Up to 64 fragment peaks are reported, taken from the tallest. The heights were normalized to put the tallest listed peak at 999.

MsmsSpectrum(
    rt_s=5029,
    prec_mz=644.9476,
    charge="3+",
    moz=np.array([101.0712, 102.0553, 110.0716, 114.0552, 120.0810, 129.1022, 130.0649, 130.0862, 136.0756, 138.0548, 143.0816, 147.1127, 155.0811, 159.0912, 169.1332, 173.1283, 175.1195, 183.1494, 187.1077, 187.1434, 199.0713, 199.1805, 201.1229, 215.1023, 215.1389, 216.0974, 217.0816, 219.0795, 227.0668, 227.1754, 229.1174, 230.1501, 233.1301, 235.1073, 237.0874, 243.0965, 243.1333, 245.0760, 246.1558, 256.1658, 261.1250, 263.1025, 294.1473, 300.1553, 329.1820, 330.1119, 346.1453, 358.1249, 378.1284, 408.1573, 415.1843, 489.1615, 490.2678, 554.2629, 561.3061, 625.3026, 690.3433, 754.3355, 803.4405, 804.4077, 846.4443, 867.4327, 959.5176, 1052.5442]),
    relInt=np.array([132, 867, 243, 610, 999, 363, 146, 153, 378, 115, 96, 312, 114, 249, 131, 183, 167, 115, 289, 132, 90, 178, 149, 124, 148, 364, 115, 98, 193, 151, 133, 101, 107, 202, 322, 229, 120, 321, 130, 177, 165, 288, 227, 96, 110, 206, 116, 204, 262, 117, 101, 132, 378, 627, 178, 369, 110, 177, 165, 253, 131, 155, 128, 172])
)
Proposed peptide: (+42.01)-AEDFDVEAM(+15.99)LEAPYM(+15.99)K
Estimated probability: 0.99
Modified residues: acetylation on the N-terminus, oxidation on M9 and oxidation on M15
Share of listed intensity explained: 51%
Backbone bonds with an ion: 9 of 15
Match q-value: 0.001
Observed mass: 1931.821 Da
Order not shown by the fragments: F4-M9, P13-Y14
Interpreted peaks:
| m/z | ion |
|---|---|
| 102.06 | imm E |
| 114.06 | b1 |
| 120.08 | imm F |
| 129.10 | y1-H2O |
| 130.09 | y1-NH3 |
| 136.08 | imm Y |
| 147.11 | y1 |
| 215.10 | a2 |
| 230.15 | y2-CH4SO |
| 243.10 | b2 |
| 294.15 | y2 |
| 300.16 | int VEA |
| 358.12 | b3 |
| 378.13 | int DFD |
| 408.16 | int PYM(+15.99) |
| 415.18 | int DVEA |
| 490.27 | y4-CH4SO |
| 554.26 | y4 |
| 561.31 | y5-CH4SO |
| 625.30 | y5 |
| 690.34 | y6-CH4SO |
| 754.34 | y6 |
| 867.43 | y7 |

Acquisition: The sample comes from Drosophila melanogaster. Digest: trypsin. Acquired on Q Exactive with HCD.